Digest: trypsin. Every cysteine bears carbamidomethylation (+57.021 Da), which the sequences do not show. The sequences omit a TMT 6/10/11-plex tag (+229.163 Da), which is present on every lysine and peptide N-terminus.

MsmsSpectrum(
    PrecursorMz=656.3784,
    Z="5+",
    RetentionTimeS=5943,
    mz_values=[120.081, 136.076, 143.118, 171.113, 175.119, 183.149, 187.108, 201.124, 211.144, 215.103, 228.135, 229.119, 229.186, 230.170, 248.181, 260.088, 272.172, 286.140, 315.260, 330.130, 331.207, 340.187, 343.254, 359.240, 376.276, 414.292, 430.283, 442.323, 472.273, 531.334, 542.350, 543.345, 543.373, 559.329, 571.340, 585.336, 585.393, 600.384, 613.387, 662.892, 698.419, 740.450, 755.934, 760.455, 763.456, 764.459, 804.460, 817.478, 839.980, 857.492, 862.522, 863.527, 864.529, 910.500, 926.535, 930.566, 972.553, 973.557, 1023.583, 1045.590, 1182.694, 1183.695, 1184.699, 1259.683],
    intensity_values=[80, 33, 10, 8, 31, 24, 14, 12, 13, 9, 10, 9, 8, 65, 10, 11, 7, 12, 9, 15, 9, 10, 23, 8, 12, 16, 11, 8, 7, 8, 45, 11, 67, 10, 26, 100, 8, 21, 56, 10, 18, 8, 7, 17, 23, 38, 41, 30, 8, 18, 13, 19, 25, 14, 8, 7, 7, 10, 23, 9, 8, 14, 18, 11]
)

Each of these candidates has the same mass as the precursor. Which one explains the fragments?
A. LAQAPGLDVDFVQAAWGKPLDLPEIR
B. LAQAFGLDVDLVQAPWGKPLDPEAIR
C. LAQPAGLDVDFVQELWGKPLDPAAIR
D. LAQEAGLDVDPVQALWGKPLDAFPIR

Choose B, LAQAFGLDVDLVQAPWGKPLDPEAIR. Ion types: b and y; matched: 5 for A, 17 for B, 6 for C and 4 for D.

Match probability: 90%
Labelled peaks: y5 at 585.34, imm. F at 120.08, tag ion at 230.17, b4 at 613.39, b3 at 542.35, y12++ at 804.46, y1 at 175.12, b6 at 817.48, int. PL-CO at 183.15, b1 at 343.25, int. PWGK at 698.42, b5 at 760.46, b2 at 414.29, int. DVD at 330.13, int. DV-CO at 187.11, y8 at 910.50, int. PL at 211.14, int. LD-CO at 201.12, int. GLD at 286.14, b10 at 1259.68, int. VQ at 228.14, int. GL-CO at 143.12, y10++ at 662.89, int. LD at 229.12, b8 at 1045.59, int. DV at 215.10, a1 at 315.26, int. GL at 171.11, y13++ at 839.98, y3 at 359.24, a4 at 585.39, y11++ at 755.93, b7 at 930.57